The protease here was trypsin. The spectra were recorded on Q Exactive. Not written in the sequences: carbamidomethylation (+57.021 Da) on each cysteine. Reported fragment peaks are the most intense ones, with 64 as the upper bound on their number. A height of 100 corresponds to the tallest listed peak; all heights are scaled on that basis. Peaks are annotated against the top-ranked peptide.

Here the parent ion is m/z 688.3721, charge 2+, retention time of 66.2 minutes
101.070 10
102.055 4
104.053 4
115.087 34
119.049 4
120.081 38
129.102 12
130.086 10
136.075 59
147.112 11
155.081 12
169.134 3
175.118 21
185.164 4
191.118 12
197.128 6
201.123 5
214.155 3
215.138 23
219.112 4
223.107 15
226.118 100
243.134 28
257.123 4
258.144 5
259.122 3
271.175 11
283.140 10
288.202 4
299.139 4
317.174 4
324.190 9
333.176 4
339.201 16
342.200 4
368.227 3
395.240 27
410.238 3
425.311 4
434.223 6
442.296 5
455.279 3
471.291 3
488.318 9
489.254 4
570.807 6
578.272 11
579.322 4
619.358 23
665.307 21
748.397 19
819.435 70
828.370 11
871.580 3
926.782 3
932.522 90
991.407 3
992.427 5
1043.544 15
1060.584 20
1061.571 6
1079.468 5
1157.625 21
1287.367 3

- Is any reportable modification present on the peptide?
  Nope.

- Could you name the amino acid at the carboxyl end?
  R (arginine).

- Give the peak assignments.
  y1 175.118
y2 288.202
y4 488.318
y5 619.358
y6 748.397
y7 819.435
y8 932.522
y9 1060.584
y10 1157.625
y10++ 579.322
b2 219.112
y2-NH3 271.175
y4-NH3 471.291
y9-NH3 1043.544
y10-NH3++ 570.807
a2 191.118
internal SL 201.123
internal PQ 226.118
internal PQL 339.201
internal APQL 410.238
imm Q 101.070
imm E 102.055
imm M 104.053
imm F 120.081

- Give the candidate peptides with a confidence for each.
  FAPQLAEMSLLR
How sure: 0.99
Could also be: none close